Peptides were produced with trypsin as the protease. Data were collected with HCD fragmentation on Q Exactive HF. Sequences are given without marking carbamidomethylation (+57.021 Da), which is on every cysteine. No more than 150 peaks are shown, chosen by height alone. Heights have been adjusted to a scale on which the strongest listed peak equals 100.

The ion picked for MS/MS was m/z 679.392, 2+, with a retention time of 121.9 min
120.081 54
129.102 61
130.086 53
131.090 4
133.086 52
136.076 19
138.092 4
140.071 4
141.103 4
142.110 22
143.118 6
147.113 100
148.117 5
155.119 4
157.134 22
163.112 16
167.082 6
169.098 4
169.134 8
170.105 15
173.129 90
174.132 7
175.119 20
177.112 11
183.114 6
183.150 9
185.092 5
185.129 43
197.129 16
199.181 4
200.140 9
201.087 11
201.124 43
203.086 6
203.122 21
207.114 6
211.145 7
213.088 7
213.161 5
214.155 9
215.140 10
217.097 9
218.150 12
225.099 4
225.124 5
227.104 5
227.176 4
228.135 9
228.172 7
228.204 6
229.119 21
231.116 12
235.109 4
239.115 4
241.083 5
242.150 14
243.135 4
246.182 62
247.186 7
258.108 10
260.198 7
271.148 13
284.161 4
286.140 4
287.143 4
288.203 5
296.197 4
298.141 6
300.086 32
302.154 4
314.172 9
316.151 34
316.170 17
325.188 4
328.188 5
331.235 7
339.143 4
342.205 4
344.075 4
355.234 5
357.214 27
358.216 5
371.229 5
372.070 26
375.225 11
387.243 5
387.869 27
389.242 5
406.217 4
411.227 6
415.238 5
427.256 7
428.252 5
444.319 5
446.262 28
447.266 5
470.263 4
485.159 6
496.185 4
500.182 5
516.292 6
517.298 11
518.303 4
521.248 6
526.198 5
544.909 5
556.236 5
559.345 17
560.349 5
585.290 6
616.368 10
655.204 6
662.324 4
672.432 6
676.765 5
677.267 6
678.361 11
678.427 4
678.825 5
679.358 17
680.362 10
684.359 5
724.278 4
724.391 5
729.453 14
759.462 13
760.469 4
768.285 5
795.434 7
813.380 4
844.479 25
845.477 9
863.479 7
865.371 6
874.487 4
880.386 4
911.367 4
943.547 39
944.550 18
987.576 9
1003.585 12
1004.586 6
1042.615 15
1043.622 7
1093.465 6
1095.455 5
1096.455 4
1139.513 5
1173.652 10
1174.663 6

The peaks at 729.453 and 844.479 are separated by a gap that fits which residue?
The residue mass of aspartate (D) is 115.027, which matches the gap of 115.026.

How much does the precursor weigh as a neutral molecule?
1356.769 Da; that is (m/z − 1.00728) times 2.

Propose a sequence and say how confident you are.
  LAMVVDIVQELK (0.99)

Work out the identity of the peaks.
y1 at 147.113, y1-H2O at 129.102, y1-NH3 at 130.086, b2 at 185.129, y8 at 943.547, y7 at 844.479, a2 at 157.134, y8 iso1 at 944.550, b3 at 316.170, y9 at 1042.615, y6 at 729.453, y4 at 517.298, y10 at 1173.652, y5 at 616.368, y7 iso1 at 845.477, internal VVD at 314.172, y9 iso1 at 1043.622, internal VVDI at 427.256, y2 at 260.198, y10 iso1 at 1174.663, y3 at 389.242, y1 iso1 at 148.117, a4 at 387.243, internal VDI at 328.188, b4 at 415.238, y3-H2O at 371.229, internal IVQE at 470.263, internal AMV at 302.154, y4 iso1 at 518.303, y1-NH3 iso1 at 131.090

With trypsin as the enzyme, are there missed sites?
Zero.

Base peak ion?
The identity of the m/z 147.113 peak is y1: the last residue (K), charge 1+.

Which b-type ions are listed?
b2, b3 and b4.